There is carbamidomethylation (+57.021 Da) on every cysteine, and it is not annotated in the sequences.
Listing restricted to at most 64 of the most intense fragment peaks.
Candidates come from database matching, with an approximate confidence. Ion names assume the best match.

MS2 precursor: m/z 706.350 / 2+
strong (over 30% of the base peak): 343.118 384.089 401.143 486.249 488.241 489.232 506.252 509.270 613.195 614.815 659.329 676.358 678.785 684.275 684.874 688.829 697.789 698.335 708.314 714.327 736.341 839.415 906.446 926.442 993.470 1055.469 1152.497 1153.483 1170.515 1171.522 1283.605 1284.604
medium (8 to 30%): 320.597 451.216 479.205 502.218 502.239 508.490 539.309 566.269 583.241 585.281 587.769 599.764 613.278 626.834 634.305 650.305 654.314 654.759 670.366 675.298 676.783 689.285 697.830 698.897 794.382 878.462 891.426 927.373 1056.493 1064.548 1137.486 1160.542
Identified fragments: {"486.249": "b4", "488.241": "y5-H2O", "489.232": "y5-NH3", "506.252": "y5", "659.329": "y7-NH3", "676.358": "y7", "697.830": "p-NH3(2+)", "736.341": "b6", "839.415": "y8", "906.446": "b8", "926.442": "y9", "993.470": "b9", "1055.469": "y10", "1152.497": "y11-H2O", "1153.483": "y11-NH3", "1160.542": "b11-H2O", "1170.515": "y11", "1171.522": "y11 13C", "1283.605": "y12", "1284.604": "y12 13C"}
Peptide call: KIDESYGISANSK (confidence 0.99)
PTMs: none; Elemental formula: C60H98N16O23; Intensity explained: 45%; Cleavages seen: 8 of 12; Neutral mass: 1410.685 Da

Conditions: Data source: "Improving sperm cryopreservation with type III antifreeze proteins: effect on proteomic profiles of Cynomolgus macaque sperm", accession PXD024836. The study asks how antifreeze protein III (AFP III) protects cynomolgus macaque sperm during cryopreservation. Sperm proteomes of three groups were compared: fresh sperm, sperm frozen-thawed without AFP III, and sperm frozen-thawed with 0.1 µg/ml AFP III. Experimental condition: organism: Macaca fascicularis; material: sperm. Proteolysis: trypsin. Recorded on timsTOF Pro.